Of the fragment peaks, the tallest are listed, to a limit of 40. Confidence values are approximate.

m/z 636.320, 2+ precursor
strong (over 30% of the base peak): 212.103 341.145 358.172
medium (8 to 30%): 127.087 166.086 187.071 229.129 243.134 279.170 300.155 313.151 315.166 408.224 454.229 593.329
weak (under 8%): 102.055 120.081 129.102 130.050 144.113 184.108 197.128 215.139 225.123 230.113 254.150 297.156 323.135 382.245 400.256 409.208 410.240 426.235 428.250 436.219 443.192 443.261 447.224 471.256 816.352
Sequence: ITQLFDEYSR
Conf.: low, 60%
Neutral mass: 1270.625 Da
Labelled peaks:
  102.055 imm. E
  120.081 imm. F
  197.128 b2-H2O
  215.139 b2
  816.352 y6

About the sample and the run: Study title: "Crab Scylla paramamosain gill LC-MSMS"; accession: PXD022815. The sample originates from Scylla paramamosain. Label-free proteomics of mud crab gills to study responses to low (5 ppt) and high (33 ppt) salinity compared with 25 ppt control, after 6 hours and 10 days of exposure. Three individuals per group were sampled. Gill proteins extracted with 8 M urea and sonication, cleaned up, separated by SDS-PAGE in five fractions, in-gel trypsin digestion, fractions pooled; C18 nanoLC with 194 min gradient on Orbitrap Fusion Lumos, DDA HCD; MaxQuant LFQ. Protein digestion was performed with trypsin. Spectra from Orbitrap Fusion Lumos, fragmentation method HCD.